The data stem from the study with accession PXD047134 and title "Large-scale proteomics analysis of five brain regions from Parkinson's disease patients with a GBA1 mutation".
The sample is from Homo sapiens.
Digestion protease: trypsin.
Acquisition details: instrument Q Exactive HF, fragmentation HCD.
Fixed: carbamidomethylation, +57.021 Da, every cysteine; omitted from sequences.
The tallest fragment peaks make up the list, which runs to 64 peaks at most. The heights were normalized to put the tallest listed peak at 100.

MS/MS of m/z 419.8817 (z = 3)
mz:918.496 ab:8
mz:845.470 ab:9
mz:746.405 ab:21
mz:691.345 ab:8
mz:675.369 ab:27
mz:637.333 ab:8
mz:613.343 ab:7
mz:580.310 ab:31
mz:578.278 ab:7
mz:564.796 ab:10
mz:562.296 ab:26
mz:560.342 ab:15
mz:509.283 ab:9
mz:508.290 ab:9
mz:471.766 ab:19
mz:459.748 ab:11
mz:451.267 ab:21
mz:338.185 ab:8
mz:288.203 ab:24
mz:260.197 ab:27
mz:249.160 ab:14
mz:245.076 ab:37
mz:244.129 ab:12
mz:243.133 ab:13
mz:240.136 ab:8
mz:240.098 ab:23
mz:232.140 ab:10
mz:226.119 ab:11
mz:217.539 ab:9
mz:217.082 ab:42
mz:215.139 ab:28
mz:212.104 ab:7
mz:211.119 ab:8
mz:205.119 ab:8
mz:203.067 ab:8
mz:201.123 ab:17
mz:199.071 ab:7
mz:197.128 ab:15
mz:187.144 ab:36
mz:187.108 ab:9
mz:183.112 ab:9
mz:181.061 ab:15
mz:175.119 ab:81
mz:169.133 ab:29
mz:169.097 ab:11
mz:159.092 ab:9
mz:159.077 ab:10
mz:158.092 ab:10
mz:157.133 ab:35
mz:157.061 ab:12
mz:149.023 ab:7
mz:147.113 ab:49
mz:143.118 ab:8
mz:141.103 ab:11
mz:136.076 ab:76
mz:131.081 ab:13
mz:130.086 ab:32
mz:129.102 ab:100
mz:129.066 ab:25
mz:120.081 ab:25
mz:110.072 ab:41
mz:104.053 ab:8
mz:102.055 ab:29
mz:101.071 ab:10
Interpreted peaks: imm(E) (102.055), y1-18 (129.102), y1-17 (130.086), y1 (147.113), a2 (217.082), b2 (245.076), y6^2 (338.185), y9^2 (471.766), y5 (560.342), y6 (675.369), y7 (746.405), y8 (845.470)
Peptide candidates:
1. DEAPVADGVEKK - 0.99
Chemical formula: C53H88N14O21
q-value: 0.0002
Residues the ladder does not order: D1-E2, G8-K11